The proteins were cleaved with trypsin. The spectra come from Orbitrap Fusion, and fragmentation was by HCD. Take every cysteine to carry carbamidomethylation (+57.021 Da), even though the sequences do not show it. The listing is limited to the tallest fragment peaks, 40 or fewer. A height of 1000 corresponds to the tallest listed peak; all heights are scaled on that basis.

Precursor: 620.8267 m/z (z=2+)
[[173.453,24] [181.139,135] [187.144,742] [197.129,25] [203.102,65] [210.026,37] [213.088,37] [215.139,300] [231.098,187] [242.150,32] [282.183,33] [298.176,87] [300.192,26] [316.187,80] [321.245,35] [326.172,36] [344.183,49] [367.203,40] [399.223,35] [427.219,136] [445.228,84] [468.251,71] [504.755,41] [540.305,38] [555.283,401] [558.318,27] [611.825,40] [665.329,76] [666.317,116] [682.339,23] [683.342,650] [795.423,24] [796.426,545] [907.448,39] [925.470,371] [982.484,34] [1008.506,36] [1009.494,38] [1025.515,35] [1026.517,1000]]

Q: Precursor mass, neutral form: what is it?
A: Applying (m/z − 1.00728) × 2 yields 1239.639 Da.

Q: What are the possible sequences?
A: TLTEIQSTADR(+6)
Confidence: 99%

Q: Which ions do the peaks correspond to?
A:
| m/z | ion |
|---|---|
| 181.139 | y1 |
| 187.144 | a2 |
| 197.129 | b2-H2O |
| 203.102 | internal TE-CO |
| 213.088 | internal TE-H2O |
| 215.139 | b2 |
| 231.098 | internal TE |
| 242.150 | internal IQ |
| 298.176 | b3-H2O |
| 316.187 | b3 |
| 326.172 | internal LTE-H2O |
| 344.183 | internal LTE |
| 367.203 | y3 |
| 427.219 | b4-H2O |
| 445.228 | b4 |
| 468.251 | y4 |
| 504.755 | y9-H2O²⁺ |
| 540.305 | b5-H2O |
| 555.283 | y5 |
| 558.318 | b5 |
| 611.825 | p-H2O²⁺ |
| 665.329 | y6-H2O |
| 666.317 | y6-NH3 |
| 683.342 | y6 |
| 796.426 | y7 |
| 925.470 | y8 |
| 1008.506 | y9-H2O |
| 1009.494 | y9-NH3 |
| 1026.517 | y9 |

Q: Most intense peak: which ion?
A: You are looking at y9 at m/z 1026.517, which corresponds to the last 9 residues (TEIQSTADR), charge 1+.